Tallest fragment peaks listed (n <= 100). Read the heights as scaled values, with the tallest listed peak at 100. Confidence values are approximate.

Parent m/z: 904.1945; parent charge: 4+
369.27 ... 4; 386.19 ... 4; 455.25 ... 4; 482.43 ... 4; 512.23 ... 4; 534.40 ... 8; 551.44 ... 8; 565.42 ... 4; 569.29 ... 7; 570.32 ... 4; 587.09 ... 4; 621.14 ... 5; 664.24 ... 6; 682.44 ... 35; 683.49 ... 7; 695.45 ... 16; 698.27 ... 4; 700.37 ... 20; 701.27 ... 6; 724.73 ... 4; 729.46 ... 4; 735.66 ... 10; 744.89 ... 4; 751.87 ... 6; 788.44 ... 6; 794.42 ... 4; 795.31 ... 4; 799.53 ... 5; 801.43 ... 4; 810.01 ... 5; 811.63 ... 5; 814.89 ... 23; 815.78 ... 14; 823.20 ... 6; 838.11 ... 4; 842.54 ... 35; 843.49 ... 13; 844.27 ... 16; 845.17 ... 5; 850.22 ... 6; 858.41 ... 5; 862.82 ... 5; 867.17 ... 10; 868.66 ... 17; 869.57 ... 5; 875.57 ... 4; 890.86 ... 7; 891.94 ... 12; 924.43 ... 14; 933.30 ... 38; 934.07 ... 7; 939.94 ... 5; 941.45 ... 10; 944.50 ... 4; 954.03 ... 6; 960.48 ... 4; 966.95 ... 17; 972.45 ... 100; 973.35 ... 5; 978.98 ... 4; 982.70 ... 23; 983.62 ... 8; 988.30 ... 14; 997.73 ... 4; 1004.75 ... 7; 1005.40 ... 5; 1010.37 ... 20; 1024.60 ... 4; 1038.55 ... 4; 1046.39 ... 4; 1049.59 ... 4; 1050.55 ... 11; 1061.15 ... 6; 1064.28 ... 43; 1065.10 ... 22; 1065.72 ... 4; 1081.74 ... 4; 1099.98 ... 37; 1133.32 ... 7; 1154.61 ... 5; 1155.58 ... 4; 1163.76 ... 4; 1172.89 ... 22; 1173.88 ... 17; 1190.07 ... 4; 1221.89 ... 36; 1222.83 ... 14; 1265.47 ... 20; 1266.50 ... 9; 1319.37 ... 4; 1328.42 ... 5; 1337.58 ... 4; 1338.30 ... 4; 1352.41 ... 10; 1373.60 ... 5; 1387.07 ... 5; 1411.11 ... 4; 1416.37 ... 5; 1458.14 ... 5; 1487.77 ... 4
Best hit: EKESLLPNSSSPFAYVEDYMGTNLVFGSPVHAK [99%]
PTMs: none
Monoisotopic mass: 3612.7447 Da
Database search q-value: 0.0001
Species: Trypanosoma brucei
Precursor neutral mass: 3612.749 Da
Order taken from the database: E1-L6, P7-N8, P12-F13, Y19-L24, G27-S28, P29-K33
Fragment matches: [(972.45, "y27+++"), (1064.28, "y19++"), (933.30, "y17++"), (1099.98, "y20++"), (1221.89, "y22++"), (842.54, "y8"), (682.44, "b6-H2O"), (814.89, "y22+++"), (982.70, "y18++"), (1265.47, "y23++"), (700.37, "b6"), (868.66, "y16++"), (695.45, "y7"), (843.49, "y8 M+1"), (1352.41, "y25++"), (941.45, "y9"), (551.44, "y5"), (701.27, "b6 M+1"), (1154.61, "b11-H2O"), (997.73, "b18++"), (369.27, "b3-H2O"), (875.57, "b16++"), (1487.77, "b14")]

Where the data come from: Sample from Trypanosoma brucei brucei TREU927. Affinity-purified small subunit assembly intermediate of the Trypanosoma brucei mitochondrial ribosome was analysed by LC-MS/MS to inventory mitoribosomal proteins and maturation factors. The inventory supported a cryo-EM structure. No comparison groups are designed. Experimental condition: strain: TREU927; material: affinity-purified mitoribosomal small subunit assembly intermediate. Protease for the digest: trypsin. Data acquired on LTQ Orbitrap Elite. Fragments were measured at unit resolution, so match them within 0.5 m/z.